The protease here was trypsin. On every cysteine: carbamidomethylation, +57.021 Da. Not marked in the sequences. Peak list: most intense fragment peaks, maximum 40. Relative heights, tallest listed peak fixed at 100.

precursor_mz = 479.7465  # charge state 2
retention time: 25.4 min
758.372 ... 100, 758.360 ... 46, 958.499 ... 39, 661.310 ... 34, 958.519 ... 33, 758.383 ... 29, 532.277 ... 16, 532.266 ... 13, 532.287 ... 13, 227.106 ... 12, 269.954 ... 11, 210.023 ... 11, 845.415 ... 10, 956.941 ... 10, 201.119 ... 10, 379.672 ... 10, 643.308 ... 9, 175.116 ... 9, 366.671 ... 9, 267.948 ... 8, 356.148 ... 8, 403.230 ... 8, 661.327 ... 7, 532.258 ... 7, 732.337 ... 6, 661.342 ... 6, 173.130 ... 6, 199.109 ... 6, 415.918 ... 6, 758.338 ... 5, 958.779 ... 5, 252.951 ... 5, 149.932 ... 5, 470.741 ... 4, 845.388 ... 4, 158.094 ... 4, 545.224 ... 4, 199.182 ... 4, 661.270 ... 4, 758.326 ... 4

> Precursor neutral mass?
(m/z − 1.00728) × 2 = 957.478 Da.

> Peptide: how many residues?
A total of 8 residues.

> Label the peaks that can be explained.
m/z 158.09: y1-NH3
m/z 173.13: a2
m/z 175.12: y1
m/z 201.12: b2
m/z 403.23: y3
m/z 470.74: prec-H2O++
m/z 532.28: y4
m/z 643.31: y5-H2O
m/z 661.31: y5
m/z 758.37: y6
m/z 845.39: y7

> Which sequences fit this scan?
LSPEEIDR
Confidence in the match: 0.99